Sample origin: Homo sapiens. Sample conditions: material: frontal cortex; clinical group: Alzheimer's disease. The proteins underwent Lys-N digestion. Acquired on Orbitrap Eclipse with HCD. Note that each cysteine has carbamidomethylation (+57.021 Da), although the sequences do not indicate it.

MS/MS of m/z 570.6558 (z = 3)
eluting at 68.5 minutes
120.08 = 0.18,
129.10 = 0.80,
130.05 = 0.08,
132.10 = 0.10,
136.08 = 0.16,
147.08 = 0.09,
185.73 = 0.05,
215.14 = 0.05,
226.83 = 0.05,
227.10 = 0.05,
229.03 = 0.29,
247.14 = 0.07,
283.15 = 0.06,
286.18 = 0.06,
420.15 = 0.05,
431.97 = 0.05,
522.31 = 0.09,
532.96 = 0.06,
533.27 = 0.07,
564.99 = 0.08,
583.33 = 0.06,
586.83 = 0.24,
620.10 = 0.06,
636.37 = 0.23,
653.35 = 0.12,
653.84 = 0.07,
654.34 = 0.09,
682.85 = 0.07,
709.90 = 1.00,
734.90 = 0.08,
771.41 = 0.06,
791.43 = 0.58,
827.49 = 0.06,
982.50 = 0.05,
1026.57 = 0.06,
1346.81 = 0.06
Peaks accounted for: 132.10 is y1+ | 522.31 is y10++ | 586.83 is y11++ | 636.37 is y12++ | 709.90 is y13++ | 791.43 is y14++ | 827.49 is y7-NH3+ | 653.35 is b12-H2O++ | 653.84 is b12-NH3++ | 564.99 is prec-NH3+++ | 247.14 is int. FV | 120.08 is F immonium | 136.08 is Y immonium | 654.34 is b12-NH3++ isotope
Candidate sequences: {"KYFVEAGAMAVRRVL": "90%"}
Modified residues: none; Chemical formula: C78H128N22O19S; Calculated monoisotopic mass: 1708.9447 Da; Precursor error: +0.5 ppm; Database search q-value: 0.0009